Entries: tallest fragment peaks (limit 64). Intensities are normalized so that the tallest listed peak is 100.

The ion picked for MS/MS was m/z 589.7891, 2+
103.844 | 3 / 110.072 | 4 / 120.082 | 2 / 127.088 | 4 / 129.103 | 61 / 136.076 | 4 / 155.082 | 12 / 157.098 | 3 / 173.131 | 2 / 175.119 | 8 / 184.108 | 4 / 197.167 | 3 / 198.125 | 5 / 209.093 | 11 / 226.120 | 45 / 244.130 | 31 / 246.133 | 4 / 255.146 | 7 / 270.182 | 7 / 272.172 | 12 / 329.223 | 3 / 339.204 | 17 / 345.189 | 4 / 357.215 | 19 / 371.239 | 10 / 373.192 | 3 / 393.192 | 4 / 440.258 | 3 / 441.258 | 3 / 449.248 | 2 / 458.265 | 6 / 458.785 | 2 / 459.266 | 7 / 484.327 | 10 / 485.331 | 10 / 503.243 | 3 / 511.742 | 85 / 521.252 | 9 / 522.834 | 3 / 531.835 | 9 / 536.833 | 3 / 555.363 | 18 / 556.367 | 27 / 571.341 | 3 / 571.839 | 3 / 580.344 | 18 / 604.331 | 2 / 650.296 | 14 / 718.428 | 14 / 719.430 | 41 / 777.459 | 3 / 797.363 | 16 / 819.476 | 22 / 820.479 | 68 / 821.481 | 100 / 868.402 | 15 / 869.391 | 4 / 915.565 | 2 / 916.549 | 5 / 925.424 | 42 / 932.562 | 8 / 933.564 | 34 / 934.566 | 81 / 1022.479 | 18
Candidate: GVPGAFEQSMR (secure, 99%)
Formula: C50H79N15O16S | Precursor error: +7.3 ppm | Bonds covered: 8 of 10 | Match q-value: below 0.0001 | Species: Nitratidesulfovibrio vulgaris | Precursor neutral mass: 1177.564 Da | Stretches of unproven order: G1-V2, S9-M10
Ion assignments: 120.08 is immonium F | 129.10 is a2 | 157.10 is b2 | 175.12 is y1 | 226.12 is internal PGA | 393.19 is y3 | 503.24 is y4-H2O | 511.74 is y9^2 | 521.25 is y4 | 650.30 is y5 | 797.36 is y6 | 868.40 is y7 | 925.42 is y8 | 1022.48 is y9
Likely also present: DKLTYAIVPR, charge 2, m/z 588.34; its peaks: 244.13 is b2 | 272.17 is y2 | 357.22 is b3 | 371.24 is y3 | 458.27 is b4 | 484.33 is y4 | 555.36 is y5 | 718.43 is y6 | 819.48 is y7 | 932.56 is y8

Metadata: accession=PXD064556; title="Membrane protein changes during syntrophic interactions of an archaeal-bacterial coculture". The study covers Nitratidesulfovibrio vulgaris str. Hildenborough and Methanococcus maripaludis S2. Conditions of this sample: material: whole cells; medium: CCMA medium, anaerobic, 37 °C; time: stationary phase. Proteins were subjected to digestion with trypsin. Fragment spectra were generated by HCD and measured on Orbitrap Exploris 480.